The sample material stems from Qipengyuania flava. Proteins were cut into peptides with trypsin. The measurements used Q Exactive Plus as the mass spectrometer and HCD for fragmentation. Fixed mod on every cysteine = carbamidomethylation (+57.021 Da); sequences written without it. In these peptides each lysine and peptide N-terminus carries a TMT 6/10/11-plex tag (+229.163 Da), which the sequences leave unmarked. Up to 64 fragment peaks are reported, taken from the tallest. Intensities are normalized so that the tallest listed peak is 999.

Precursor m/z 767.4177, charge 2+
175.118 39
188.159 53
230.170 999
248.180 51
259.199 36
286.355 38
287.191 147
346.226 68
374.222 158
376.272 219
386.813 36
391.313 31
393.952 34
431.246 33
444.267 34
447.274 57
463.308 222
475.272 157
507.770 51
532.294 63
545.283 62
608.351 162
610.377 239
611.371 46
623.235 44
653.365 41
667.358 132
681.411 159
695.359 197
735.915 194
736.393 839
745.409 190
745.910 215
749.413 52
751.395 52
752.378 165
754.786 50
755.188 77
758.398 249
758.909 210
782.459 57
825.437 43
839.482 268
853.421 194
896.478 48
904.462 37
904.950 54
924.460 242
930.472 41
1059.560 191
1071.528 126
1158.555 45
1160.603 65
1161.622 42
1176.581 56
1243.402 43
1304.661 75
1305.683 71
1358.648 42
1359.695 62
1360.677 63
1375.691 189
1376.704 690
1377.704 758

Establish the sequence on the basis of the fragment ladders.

Converting the precursor at m/z 767.4177 (2+) to neutral mass gives 1532.821 Da.

With water plus a proton (19.018) as the starting point, the y ladder from the C-terminus reads:
y1 376.272: +357.254 = K(+229.16)
y2 463.308: +87.036 = S
y3 610.377: +147.069 = F
y4 681.411: +71.034 = A
y5 782.459: +101.048 = T
y6 839.482: +57.023 = G
y8 1059.560: +220.078 = possibly G + Y (order not shown)
y9 1160.603: +101.043 = T
From the last y ion to the intact peptide (MH+): 373.23 = possibly G + S, after taking off the terminal +229.16 (order not shown)

For the b series, read from the N-terminus and start from a proton (1.007):
b1 287.191: +286.184 = G with the terminal +229.16
b2 374.222: +87.031 = S
b3 475.272: +101.050 = T
b4 532.294: +57.022 = G
b5 695.359: +163.065 = Y
b6 752.378: +57.019 = G
b7 853.421: +101.043 = T
b8 924.460: +71.039 = A
b9 1071.528: +147.068 = F
b10 1158.555: +87.027 = S
Subtracting water and the last b ion from MH+: 357.26 = K(+229.16)

Result: GSTGYGTAFSK, 1532.824 Da (calculated).

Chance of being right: 0.99
Assignments: 230.17: whole tag; 259.20: a1+; 287.19: b1+; 346.23: a2+; 374.22: b2+; 376.27: y1+; 447.27: a3+; 463.31: y2+; 475.27: b3+; 532.29: b4+; 610.38: y3+; 667.36: a5+; 681.41: y4+; 695.36: b5+; 752.38: b6+; 758.91: parent-NH3++; 782.46: y5+; 839.48: y6+; 853.42: b7+; 924.46: b8+; 1059.56: y8+; 1071.53: b9+; 1158.56: b10+; 1160.60: y9+